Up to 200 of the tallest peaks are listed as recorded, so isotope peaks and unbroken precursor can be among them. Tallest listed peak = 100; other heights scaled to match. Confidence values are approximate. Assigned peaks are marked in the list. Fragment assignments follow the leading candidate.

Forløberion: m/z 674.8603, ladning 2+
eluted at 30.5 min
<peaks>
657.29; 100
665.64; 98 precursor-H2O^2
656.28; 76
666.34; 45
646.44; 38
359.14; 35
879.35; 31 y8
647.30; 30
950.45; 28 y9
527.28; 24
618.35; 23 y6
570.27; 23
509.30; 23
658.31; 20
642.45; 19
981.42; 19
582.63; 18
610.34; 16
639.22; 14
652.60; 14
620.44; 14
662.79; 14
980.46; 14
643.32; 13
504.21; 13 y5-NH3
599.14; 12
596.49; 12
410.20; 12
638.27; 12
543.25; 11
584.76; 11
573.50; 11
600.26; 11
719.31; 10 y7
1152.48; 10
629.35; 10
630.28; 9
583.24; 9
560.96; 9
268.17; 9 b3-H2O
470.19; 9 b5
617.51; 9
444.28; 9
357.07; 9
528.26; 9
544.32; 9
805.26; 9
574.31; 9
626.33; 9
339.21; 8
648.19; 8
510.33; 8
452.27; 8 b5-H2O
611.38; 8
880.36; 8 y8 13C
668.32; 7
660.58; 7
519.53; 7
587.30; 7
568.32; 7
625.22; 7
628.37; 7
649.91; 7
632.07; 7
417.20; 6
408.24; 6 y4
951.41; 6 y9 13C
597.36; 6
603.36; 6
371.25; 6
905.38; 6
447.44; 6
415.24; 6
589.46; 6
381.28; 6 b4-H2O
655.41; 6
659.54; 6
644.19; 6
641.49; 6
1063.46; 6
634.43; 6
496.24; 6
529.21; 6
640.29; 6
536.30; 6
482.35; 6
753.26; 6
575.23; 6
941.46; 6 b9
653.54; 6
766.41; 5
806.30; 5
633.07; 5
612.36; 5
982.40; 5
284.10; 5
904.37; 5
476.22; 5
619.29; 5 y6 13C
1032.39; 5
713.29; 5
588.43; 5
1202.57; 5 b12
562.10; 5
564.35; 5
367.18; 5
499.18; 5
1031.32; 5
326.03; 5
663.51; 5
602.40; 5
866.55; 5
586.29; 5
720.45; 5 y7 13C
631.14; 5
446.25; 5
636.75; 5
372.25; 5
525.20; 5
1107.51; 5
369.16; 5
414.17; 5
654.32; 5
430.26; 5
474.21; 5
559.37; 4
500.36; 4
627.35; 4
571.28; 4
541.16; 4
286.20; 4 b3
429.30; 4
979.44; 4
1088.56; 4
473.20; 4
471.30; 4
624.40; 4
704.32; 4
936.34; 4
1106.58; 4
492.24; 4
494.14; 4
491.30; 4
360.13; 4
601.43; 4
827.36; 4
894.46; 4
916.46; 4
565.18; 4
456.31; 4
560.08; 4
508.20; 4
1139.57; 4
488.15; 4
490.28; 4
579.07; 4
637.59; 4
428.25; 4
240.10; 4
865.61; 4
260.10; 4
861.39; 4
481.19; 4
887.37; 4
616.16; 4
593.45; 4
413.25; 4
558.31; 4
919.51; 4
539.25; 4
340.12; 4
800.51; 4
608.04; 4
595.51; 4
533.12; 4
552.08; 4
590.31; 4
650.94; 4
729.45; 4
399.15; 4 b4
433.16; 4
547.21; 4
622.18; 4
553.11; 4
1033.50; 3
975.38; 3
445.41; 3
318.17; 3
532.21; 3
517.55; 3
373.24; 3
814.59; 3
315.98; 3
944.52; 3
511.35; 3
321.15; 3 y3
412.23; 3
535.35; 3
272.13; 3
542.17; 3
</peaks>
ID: LATLAC[+57.0215]TPISSSK
Probability correct: 0.99
PTMs: carbamidomethylation on C6
Calculated monoisotopic mass: 1347.7068 Da
Explained intensity: 17%
Bond coverage: 8 of 12
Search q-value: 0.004
Order taken from the database: L1-T3, P8-I9

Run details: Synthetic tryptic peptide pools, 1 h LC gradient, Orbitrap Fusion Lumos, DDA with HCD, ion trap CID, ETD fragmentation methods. Recorded for this sample: run type: standard; material: synthetic tryptic peptide pool. For these spectra the fragmentation method was CID. MS2 resolution: low (0.5 m/z tolerance). The peptides are synthetic standards.